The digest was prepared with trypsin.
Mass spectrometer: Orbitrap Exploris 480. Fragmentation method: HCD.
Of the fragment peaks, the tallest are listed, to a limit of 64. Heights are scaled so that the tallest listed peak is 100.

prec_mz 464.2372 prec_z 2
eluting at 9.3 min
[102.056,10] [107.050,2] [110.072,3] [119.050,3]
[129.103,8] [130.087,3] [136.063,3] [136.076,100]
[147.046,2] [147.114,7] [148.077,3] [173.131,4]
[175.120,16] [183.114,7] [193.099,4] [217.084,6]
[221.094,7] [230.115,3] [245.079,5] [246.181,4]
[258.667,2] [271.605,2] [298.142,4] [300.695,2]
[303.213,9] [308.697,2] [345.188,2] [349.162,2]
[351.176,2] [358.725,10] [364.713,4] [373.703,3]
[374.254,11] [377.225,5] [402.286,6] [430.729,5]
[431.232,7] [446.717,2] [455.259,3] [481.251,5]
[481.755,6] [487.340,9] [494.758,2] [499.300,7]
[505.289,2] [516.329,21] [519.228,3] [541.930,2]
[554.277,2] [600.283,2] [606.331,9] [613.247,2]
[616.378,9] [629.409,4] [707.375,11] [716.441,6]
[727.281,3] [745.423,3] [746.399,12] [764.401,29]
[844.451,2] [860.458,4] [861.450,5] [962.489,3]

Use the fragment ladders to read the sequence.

The precursor ion at m/z 464.2372 carries charge 2+, so its neutral mass is 926.460 Da.

y series, C-terminal end first, starting from the mass of water plus a proton (19.018):
y1 147.114: +128.096 = K
y2 246.181: +99.067 = V
y3 377.225: +131.044 = M
y4 505.289: +128.064 = Q
y5 606.331: +101.042 = T
y6 707.375: +101.044 = T
y7 764.401: +57.026 = G
Beyond the last y ion, up to the whole peptide (MH+): 163.07 = Y

The peptide that matches is YGTTQMVK, with a calculated mass of 926.453 Da.

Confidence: secure, 99%
Peak annotations: 136.076 (imm(Y)); 764.401 (y7); 746.399 (y7-H2O); 707.375 (y6); 606.331 (y5); 129.103 (y1-H2O); 221.094 (b2); 147.114 (y1); 377.225 (y3); 193.099 (a2); 246.181 (y2); 130.087 (y1-NH3); 373.703 (y7-H2O++); 230.115 (internal-TQ); 505.289 (y4); 345.188 (y6-H2O++)
Probably co-isolated: M[Oxidation]QHEANYTDEELAKR (4+), giving 175.120 (y1); 303.213 (y2); 374.254 (y3); 487.340 (y4); 613.247 (b5); 616.378 (y5); 745.423 (y6); 860.458 (y7)